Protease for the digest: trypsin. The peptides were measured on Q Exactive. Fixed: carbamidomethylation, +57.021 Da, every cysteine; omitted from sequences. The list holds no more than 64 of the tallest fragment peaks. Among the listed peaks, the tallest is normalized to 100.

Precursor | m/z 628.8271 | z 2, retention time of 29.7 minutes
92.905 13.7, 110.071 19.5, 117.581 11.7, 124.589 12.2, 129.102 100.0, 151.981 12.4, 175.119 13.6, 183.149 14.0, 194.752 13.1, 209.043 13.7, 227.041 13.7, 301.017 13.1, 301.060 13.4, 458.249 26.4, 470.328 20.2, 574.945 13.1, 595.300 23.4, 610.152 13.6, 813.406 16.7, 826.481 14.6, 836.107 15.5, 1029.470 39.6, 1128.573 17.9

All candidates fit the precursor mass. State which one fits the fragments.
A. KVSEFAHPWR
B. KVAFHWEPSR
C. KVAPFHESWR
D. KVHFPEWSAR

Candidate A. Matched b and y ions stand at 6 for A, 3 for B, 3 for C and 3 for D.

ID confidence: 0.99
Fragment ions: {"110.071": "immonium H", "175.119": "y1", "458.249": "y3", "595.300": "y4", "813.406": "y6", "1029.470": "y8", "1128.573": "y9"}